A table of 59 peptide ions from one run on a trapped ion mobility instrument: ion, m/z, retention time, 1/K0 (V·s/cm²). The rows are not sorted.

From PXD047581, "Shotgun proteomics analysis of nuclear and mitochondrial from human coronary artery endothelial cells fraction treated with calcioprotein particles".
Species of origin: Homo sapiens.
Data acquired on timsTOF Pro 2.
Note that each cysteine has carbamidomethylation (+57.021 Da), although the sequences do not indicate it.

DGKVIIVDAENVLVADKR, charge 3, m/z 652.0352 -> 1/K0 0.922, RT 35.3 min
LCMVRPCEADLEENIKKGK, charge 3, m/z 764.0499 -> 1/K0 1.006, RT 20.6 min
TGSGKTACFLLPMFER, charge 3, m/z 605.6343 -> 1/K0 0.808, RT 40.3 min
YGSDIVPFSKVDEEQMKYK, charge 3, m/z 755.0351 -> 1/K0 0.982, RT 28.1 min
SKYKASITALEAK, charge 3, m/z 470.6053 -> 1/K0 0.804, RT 11.8 min
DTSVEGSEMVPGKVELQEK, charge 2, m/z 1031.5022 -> 1/K0 1.184, RT 24.8 min
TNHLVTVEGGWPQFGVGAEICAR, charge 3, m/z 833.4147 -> 1/K0 0.956, RT 41.4 min
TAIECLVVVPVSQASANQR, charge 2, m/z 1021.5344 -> 1/K0 1.170, RT 38.8 min
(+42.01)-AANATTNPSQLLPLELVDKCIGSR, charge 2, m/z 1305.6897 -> 1/K0 1.349, RT 50.5 min
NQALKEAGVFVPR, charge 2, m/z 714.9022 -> 1/K0 1.016, RT 21.4 min
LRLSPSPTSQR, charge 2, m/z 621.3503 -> 1/K0 0.925, RT 11.0 min
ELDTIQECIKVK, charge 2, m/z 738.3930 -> 1/K0 1.027, RT 22.7 min
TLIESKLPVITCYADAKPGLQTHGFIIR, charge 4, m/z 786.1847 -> 1/K0 1.005, RT 41.5 min
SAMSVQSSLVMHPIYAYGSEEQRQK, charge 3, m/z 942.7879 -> 1/K0 1.150, RT 31.0 min
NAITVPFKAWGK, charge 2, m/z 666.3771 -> 1/K0 0.995, RT 30.3 min
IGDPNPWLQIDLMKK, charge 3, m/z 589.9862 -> 1/K0 0.859, RT 41.1 min
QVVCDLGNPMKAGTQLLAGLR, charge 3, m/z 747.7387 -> 1/K0 1.010, RT 44.8 min
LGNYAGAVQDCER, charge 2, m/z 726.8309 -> 1/K0 0.980, RT 14.6 min
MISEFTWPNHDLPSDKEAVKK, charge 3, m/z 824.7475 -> 1/K0 0.981, RT 26.7 min
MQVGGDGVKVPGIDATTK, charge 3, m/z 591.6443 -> 1/K0 0.802, RT 25.9 min
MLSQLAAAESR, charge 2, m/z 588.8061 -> 1/K0 0.893, RT 19.0 min
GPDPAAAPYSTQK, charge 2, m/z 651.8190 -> 1/K0 0.936, RT 11.7 min
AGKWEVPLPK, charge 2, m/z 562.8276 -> 1/K0 0.878, RT 23.2 min
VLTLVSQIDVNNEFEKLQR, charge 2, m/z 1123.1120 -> 1/K0 1.291, RT 42.5 min
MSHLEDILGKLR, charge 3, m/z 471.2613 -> 1/K0 0.795, RT 31.5 min
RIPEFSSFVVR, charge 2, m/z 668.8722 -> 1/K0 0.966, RT 31.4 min
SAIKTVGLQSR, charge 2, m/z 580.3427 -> 1/K0 0.920, RT 10.9 min
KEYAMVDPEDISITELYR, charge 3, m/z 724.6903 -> 1/K0 0.989, RT 42.5 min
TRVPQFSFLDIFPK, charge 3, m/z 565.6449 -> 1/K0 0.818, RT 48.5 min
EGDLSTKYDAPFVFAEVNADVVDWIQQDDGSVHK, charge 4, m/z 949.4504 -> 1/K0 1.032, RT 51.5 min
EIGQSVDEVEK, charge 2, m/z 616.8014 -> 1/K0 0.924, RT 13.7 min
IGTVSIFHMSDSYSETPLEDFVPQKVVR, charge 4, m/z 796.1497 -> 1/K0 0.952, RT 46.5 min
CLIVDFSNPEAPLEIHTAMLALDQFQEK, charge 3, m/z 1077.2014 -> 1/K0 1.089, RT 52.0 min
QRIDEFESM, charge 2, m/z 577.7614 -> 1/K0 0.871, RT 22.5 min
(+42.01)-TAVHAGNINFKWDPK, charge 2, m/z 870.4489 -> 1/K0 1.125, RT 30.1 min
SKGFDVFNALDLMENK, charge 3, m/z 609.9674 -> 1/K0 0.811, RT 46.6 min
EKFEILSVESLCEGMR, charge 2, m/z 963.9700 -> 1/K0 1.139, RT 40.8 min
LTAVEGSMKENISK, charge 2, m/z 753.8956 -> 1/K0 1.042, RT 14.1 min
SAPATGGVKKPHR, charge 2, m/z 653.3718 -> 1/K0 0.964, RT 6.7 min
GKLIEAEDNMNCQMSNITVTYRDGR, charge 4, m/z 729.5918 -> 1/K0 0.931, RT 28.2 min
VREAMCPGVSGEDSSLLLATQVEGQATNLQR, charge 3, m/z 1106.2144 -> 1/K0 1.083, RT 39.7 min
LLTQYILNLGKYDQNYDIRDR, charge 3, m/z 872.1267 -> 1/K0 1.090, RT 42.0 min
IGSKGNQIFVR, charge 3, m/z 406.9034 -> 1/K0 0.760, RT 12.6 min
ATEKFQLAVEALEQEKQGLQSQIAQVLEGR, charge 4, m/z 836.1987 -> 1/K0 1.072, RT 50.9 min
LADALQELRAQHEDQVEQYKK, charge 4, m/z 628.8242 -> 1/K0 0.885, RT 21.5 min
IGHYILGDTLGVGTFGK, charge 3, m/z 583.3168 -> 1/K0 0.825, RT 37.7 min
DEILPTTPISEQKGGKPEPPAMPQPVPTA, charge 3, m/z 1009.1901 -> 1/K0 1.034, RT 38.5 min
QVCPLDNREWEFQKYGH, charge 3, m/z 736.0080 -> 1/K0 0.933, RT 26.0 min
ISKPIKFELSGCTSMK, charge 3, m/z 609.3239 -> 1/K0 0.886, RT 21.0 min
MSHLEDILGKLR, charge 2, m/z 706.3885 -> 1/K0 1.011, RT 31.5 min
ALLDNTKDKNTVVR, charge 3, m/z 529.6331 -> 1/K0 0.831, RT 11.8 min
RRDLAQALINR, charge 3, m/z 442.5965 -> 1/K0 0.821, RT 14.4 min
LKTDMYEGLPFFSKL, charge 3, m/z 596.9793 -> 1/K0 0.814, RT 46.7 min
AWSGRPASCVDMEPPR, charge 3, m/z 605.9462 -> 1/K0 0.855, RT 19.4 min
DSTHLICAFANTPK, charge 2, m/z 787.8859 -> 1/K0 1.087, RT 27.1 min
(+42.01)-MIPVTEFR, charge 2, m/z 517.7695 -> 1/K0 0.859, RT 45.0 min
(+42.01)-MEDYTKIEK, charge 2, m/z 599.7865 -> 1/K0 0.944, RT 21.9 min
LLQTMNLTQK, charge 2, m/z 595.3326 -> 1/K0 0.916, RT 22.1 min
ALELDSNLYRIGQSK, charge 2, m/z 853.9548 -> 1/K0 1.129, RT 30.3 min